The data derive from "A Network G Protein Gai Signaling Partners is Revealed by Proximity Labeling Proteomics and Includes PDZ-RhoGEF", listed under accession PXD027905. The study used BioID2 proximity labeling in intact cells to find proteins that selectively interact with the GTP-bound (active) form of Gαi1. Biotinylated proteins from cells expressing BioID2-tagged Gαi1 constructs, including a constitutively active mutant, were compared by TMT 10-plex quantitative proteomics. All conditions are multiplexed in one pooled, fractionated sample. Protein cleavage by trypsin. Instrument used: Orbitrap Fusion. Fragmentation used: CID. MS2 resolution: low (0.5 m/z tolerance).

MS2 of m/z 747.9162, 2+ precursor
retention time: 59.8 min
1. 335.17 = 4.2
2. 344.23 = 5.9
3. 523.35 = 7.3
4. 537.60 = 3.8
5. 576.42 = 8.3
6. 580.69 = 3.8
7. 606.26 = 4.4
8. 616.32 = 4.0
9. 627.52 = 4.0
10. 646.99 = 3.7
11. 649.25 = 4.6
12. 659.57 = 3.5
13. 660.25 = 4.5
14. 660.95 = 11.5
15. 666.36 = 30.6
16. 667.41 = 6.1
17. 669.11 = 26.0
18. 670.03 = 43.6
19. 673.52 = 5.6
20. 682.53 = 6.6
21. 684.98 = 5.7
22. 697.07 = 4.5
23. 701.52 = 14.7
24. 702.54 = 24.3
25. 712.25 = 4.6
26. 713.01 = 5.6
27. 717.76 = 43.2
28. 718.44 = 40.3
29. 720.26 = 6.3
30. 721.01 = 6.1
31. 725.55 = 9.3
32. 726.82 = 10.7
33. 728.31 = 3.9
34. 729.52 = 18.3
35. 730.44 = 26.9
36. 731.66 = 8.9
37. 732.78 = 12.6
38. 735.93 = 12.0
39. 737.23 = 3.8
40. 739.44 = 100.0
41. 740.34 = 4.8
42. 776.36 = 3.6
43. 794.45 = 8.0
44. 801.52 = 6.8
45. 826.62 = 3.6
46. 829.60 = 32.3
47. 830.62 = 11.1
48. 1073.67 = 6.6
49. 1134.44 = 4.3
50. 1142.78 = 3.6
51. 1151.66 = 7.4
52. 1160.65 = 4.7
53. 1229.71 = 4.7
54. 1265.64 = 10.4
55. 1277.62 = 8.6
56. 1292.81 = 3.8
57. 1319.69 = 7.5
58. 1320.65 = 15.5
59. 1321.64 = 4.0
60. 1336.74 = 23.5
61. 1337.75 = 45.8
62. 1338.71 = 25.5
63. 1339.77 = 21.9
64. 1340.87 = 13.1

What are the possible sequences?
[TMT6plex]-NK[TMT6plex]QPFSC[Carbamidomethyl]R [high]

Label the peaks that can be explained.
335.17,y(2)
344.23,b(1)
576.42,y(7)^2
649.25,y(5)-17
660.95,b(7)^2
666.36,y(5)
667.41,y(5) 13C
673.52,a(2)
701.52,b(2)
776.36,y(6)-18
794.45,y(6)
801.52,a(3)
829.60,b(3)
830.62,b(3) 13C
1073.67,b(5)
1142.78,b(6)-18
1151.66,y(7)
1160.65,b(6)
1292.81,a(7)
1320.65,b(7)
1321.64,b(7) 13C

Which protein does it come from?
Very long chain fatty acid elongase 5 (ELOVL5, Q9NYP7), residues 55 to 62.

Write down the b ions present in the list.
b1, b2, b3, b5, b6 and b7.

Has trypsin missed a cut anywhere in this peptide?
1; cleavage was missed after K2.